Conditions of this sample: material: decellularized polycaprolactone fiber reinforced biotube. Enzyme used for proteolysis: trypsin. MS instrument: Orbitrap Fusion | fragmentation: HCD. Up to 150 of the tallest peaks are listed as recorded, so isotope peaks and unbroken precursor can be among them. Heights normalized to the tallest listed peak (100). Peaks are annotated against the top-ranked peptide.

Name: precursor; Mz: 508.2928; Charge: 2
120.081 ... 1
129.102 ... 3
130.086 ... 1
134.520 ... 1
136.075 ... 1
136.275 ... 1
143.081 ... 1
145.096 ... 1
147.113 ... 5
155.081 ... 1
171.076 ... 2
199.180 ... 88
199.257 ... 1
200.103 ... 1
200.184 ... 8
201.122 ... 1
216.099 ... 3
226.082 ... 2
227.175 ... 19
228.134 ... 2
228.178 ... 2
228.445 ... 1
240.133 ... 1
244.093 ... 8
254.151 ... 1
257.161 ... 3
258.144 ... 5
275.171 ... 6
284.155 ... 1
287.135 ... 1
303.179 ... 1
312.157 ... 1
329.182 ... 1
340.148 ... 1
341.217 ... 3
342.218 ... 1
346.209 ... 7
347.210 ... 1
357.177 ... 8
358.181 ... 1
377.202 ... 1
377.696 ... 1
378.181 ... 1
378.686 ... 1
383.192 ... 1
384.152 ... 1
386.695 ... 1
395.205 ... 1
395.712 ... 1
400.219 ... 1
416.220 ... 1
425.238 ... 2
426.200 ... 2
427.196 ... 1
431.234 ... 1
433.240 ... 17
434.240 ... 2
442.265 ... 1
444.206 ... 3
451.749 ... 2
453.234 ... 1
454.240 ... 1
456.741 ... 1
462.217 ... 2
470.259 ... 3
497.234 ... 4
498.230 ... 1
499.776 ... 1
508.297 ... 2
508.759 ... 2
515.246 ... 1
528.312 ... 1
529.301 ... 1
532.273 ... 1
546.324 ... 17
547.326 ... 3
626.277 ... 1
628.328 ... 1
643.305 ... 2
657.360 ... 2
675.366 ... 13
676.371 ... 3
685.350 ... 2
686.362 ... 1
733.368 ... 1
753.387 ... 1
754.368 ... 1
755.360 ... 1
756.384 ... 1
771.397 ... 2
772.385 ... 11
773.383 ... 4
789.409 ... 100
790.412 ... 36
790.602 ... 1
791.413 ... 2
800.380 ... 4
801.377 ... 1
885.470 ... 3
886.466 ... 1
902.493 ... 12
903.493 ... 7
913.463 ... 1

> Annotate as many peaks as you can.
y1 147.113; y2 275.171; y3 346.209; y4 433.240; y5 546.324; y6 675.366; y7 789.409; y7²⁺ 395.205; y8 902.493; y8²⁺ 451.749; b2 227.175; b3 341.217; b4 470.259; y1-H2O 129.102; y1-NH3 130.086; y2-H2O 257.161; y2-NH3 258.144; y3-NH3 329.182; y5-H2O 528.312; y5-NH3 529.301; y6-H2O 657.360; y7-H2O 771.397; y7-NH3 772.385; y7-NH3²⁺ 386.695; y8-NH3 885.470; b4-NH3 453.234; a2 199.180; a4 442.265; parent-NH3²⁺ 499.776; internal AQ 200.103; internal LS 201.122; internal NE-CO 216.099; internal NE-H2O 226.082; internal IN 228.134; internal NE 244.093; internal SAQ 287.135; internal INE 357.177; internal LSAQ 400.219; internal NELS 444.206; a2 M+1 200.184; b2 M+1 228.178; b3 M+1 342.218; y3 M+1 347.210; internal INE M+1 358.181; y4 M+1 434.240; b4-NH3 M+1 454.240; y5 M+1 547.326; y6 M+1 676.371; y7-NH3 M+1 773.383; y7 M+1 790.412; y7 M+2 791.413; y8-NH3 M+1 886.466; y8 M+1 903.493

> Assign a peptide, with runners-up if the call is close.
LINELSAQK (99%)

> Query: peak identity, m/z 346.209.
Ion: y3. m/z: 346.209. Corresponds to the last 3 residues (AQK), charge 1+.

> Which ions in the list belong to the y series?
y1, y2, y3, y4, y5, y6, y7 and y8.